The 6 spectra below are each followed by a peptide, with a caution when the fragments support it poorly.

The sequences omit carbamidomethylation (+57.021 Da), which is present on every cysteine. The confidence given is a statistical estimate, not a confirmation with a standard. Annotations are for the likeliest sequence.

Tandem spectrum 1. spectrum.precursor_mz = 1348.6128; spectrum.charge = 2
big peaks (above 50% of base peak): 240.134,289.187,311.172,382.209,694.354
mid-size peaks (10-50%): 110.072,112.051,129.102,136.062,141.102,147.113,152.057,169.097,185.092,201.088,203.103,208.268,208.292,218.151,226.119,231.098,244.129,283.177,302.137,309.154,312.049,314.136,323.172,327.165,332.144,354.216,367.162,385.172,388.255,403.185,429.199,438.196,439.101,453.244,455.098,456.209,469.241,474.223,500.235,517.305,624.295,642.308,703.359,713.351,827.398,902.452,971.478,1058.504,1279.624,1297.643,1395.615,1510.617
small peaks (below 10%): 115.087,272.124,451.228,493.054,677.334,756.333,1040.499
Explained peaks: no assignments
Best candidate: none found
Precursor neutral mass: 2695.211 Da

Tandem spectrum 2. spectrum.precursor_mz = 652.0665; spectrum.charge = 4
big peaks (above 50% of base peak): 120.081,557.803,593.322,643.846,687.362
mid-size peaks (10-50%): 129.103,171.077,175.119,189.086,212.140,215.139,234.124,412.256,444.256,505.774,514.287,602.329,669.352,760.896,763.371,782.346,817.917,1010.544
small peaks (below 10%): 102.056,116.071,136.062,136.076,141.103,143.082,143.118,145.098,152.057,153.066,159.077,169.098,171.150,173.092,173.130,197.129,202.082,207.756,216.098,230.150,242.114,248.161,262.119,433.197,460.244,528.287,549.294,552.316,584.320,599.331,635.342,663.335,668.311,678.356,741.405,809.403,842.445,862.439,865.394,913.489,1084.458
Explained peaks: no assignments
Best candidate: not identified
Precursor neutral mass: 2604.237 Da

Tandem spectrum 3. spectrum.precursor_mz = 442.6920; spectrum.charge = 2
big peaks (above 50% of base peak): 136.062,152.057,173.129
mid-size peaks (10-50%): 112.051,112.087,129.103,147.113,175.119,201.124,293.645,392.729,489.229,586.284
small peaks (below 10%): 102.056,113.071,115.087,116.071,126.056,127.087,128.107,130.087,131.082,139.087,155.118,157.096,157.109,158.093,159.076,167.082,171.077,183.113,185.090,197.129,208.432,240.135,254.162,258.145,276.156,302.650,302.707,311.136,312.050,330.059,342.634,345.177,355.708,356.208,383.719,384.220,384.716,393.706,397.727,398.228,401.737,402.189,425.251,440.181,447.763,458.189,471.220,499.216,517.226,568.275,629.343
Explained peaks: y1 147.11; y2 276.16; y6^2 342.63; b2 201.12; y1-H2O 129.10; y1-NH3 130.09; y2-H2O 258.15; y3-H3PO4 345.18; y4-H3PO4 402.19; y5-H3PO4 489.23; y6-H3PO4 586.28; y6-H3PO4^2 293.65; b2-H2O 183.11; a2 173.13; parent-H3PO4^2 393.71; Imm-E 102.06
Best candidate: SIPSGS(ph)EK
Match probability: 0.55
Close rivals: SIPS(ph)GSEK [0.45]
Precursor neutral mass: 883.369 Da

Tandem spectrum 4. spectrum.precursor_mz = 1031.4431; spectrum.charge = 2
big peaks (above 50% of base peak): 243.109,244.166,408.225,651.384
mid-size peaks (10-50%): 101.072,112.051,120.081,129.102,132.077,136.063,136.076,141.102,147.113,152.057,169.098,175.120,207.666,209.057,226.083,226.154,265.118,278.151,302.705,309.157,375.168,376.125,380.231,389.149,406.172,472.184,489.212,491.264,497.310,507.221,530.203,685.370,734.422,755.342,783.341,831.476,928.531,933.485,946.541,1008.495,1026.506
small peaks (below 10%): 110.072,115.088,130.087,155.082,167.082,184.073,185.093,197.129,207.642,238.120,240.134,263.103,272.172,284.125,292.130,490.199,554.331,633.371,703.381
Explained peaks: no assignments
Best candidate: no confident match
Precursor neutral mass: 2060.872 Da

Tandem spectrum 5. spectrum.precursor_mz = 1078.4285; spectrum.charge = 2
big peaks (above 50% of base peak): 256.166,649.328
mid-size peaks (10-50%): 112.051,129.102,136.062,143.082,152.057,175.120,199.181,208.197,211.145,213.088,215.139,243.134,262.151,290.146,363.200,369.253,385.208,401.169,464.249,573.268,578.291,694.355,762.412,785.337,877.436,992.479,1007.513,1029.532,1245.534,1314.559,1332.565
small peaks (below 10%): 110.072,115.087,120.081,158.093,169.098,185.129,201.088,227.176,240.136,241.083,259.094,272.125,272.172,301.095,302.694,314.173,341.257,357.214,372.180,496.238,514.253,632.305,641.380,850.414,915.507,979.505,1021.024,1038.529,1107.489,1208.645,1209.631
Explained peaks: no assignments
Best candidate: no reliable match
Precursor neutral mass: 2154.842 Da

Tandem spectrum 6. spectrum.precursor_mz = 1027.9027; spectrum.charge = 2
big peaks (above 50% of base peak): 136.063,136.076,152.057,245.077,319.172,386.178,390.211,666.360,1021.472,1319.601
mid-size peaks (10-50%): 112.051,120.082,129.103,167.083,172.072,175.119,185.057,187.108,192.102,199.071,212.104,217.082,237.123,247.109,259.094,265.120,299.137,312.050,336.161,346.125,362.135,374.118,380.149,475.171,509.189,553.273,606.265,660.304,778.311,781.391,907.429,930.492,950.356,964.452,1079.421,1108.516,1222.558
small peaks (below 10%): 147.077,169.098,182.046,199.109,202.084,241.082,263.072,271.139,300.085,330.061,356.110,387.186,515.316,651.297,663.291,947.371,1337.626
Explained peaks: y1 175.12; y3 319.17; y4 390.21; y5 553.27; y6 666.36; y7 781.39; b2 265.12; b3 380.15; b4 509.19; y9-H3PO4 907.43; y10-H3PO4 964.45; y11-H3PO4 1021.47; y12-H3PO4 1108.52; y13-H3PO4 1222.56; y14-H3PO4 1319.60; y14-H3PO4^2 660.30; b2-H2O 247.11; b3-H2O 362.14; a2 237.12; internal-GGG 172.07; internal-TD-H2O 199.07; internal-NS 202.08; internal-PN 212.10; internal-TD 217.08; internal-EE-H2O 241.08; internal-DE 245.08; internal-EE 259.09; internal-PNS 299.14; internal-TDE 346.13; internal-DEE-H2O 356.11; internal-DEE 374.12; internal-TDEE 475.17; Imm-Y 136.08
Best candidate: YTDEEPNSGGGS(ph)DLYAGSR
Match probability: 0.99
Calculated monoisotopic mass: 2053.7902 Da
Explained intensity: 63%
Bonds covered: 9 of 18
Precursor neutral mass: 2053.791 Da

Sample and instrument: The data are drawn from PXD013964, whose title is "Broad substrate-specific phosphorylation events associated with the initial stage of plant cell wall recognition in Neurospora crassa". In terms of species, the sample is from Neurospora crassa. Mass spectrometer: Q Exactive.